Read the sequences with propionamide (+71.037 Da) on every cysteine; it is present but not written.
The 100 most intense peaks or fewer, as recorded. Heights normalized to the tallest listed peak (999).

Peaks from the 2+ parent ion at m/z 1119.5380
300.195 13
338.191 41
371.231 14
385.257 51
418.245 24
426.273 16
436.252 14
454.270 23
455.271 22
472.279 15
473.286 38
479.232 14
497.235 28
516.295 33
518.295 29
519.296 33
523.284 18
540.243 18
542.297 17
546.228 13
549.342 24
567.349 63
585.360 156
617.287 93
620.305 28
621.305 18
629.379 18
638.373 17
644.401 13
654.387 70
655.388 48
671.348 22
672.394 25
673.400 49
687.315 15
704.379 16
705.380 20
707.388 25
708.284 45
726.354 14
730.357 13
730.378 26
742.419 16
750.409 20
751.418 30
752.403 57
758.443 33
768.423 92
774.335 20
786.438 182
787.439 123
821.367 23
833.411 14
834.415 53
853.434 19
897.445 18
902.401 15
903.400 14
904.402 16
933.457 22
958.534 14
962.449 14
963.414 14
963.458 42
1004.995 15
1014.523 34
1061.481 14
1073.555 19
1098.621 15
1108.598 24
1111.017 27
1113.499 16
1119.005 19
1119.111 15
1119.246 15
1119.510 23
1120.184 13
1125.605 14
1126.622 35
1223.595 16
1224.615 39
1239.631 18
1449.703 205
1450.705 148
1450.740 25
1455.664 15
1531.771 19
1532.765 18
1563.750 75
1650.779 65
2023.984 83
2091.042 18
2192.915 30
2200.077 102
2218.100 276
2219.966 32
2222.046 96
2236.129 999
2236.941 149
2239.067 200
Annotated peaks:
- y(3) +LPR, 385.257
- y(4) +M, 516.295
- y(5) +L, 629.379
- y(8) +SEL, 958.534
- y(9) +D, 1073.555
- y(17), 2023.984
- b(6), 708.284
- b(7) +L, 821.367
- precursor-NH3^2+, 1111.017
Proposed sequence: DVDSQYLSEQDSELLMLPR
Estimated probability: 90%
Calculated monoisotopic mass: 2237.0522 Da; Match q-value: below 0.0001; Taxon: Homo sapiens; Order taken from the database: D1-V2, D3-Y6, S8-Q10, S12-L14, L17-R19

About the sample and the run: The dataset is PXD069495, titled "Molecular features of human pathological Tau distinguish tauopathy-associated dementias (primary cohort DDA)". In terms of species, the sample is from Homo sapiens. Protein cleavage by trypsin. The instrument was timsTOF Pro.